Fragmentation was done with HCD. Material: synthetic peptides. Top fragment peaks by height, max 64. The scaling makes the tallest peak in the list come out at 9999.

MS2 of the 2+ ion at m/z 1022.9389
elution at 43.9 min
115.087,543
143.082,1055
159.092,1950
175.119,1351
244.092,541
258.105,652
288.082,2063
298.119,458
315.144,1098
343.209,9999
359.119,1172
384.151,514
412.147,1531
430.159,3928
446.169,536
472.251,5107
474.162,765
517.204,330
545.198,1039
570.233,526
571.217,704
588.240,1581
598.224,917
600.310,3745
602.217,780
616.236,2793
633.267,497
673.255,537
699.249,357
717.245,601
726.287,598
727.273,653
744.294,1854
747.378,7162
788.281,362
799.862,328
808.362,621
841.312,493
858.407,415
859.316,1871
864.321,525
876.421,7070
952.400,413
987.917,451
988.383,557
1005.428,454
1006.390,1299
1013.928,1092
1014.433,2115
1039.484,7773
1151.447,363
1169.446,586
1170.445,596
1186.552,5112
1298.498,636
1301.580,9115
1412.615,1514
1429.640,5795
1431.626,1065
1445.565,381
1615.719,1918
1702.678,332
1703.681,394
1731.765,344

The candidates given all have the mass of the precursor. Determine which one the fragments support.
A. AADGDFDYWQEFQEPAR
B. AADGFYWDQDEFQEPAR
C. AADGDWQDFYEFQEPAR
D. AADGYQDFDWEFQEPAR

C: AADGDWQDFYEFQEPAR. The b and y ion matches total 15 for A, 12 for B, 23 for C and 12 for D.

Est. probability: 99%
Ions assigned:
343.209,y(3)
1301.580,y(10)
1039.484,y(8)
747.378,y(6)
876.421,y(7)
1429.640,y(11)
1186.552,y(9)
472.251,y(4)
430.159,b(5)
600.310,y(5)
616.236,b(6)
1014.433,precursor-NH3++
288.082,DGD internal
159.092,immonium W
1615.719,y(12)
859.316,b(8)
744.294,b(7)
588.240,a(6)
412.147,b(5)-H2O
1412.615,y(11)-NH3
175.119,y(1)
1006.390,b(9)
359.119,ADGD internal
315.144,WQ internal
1013.928,precursor-H2O++
143.082,b(2)
545.198,DWQD internal
598.224,b(6)-H2O
474.162,DGDW internal
727.273,b(7)-NH3
258.105,b(3)
1298.498,b(11)
808.362,y(12)++
726.287,b(7)-H2O
1170.445,b(10) isotope
1169.446,b(10)
988.383,b(9)-H2O
115.087,a(2)
244.092,QD internal
841.312,b(8)-H2O
858.407,y(7)-H2O
1703.681,b(14) isotope
1445.565,b(12)
1151.447,b(10)-H2O
1702.678,b(14)